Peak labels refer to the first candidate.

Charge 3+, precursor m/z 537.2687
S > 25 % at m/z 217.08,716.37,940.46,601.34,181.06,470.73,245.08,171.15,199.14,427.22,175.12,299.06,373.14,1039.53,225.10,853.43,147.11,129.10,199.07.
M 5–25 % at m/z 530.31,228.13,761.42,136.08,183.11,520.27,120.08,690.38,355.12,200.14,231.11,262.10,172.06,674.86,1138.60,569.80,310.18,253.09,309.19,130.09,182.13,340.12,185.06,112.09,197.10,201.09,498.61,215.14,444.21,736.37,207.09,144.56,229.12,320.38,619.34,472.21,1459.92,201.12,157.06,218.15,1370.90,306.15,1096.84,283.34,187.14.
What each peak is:
ion	m/z
y1 +R	175.12
y4 +NLQ	530.31
y5 +A	601.34
y6 +D	716.37
y7 +H	853.43
y7++	427.22
y8 +S	940.46
y8++	470.73
y9 +V	1039.53
y9++	520.27
y10 +V	1138.60
y10++	569.80
y11++ +V	619.34
b2 +DE	245.08
b3 +Q	373.14
b4 +V	472.21
y12-NH3++	674.86
b3-H2O	355.12
a2	217.08
a4	444.21
int VV-CO	171.15
int SH-CO	197.10
int VV	199.14
int QV-CO	200.14
int SH-H2O	207.09
int SH	225.10
int QV	228.13
int HD	253.09
int SHD	340.12
imm R-NH3	112.09
Plausible peptides: {"DEQVVVSHDANLQR": "99%"}
Mods: none
Formula: C66H108N22O25
Monoisotopic mass: 1608.7856 Da
Precursor error: -0.8 ppm
Matched intensity: 64%
Backbone bonds with an ion: 10 of 13
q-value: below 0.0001
Protein: Glycerophosphodiester phosphodiesterase domain containing 1 (gdpd1, A0A8C4E752)
Organism: Dicentrarchus labrax
Measured neutral mass: 1608.784 Da
Residues the ladder does not order: D1-E2, N11-Q13

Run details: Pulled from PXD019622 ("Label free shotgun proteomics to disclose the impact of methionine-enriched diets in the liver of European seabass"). The sample originates from Dicentrarchus labrax. Proteolysis: trypsin. Instrument for these spectra: Q Exactive.